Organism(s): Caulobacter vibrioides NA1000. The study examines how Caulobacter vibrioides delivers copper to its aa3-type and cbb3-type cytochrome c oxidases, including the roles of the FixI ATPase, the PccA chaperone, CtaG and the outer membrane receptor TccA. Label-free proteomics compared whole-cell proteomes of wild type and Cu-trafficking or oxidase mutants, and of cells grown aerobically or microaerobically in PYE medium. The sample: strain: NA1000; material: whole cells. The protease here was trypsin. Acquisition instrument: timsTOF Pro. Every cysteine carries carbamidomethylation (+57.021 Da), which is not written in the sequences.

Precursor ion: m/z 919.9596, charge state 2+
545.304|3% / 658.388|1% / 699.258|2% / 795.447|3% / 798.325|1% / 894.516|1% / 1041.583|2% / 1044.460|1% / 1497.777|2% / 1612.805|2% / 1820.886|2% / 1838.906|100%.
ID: PEDGGQDVFVHIAAVER (99%)
Modifications: none; Formula: C80H123N23O27; Calculated mass: 1837.8959 Da; Error: +4.8 ppm; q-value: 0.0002; Species: Caulobacter vibrioides; Cleavage: one end was not made by the enzyme; Order taken from the database: P1-E2, G4-D7, A13-R17
Fragment matches: y5 at 545.304 | y6 at 658.388 | y7 at 795.447 | y8 at 894.516 | y9 at 1041.583 | y14 at 1497.777 | y15 at 1612.805 | b7 at 699.258 | b8 at 798.325 | b10 at 1044.460 | precursor at 1838.906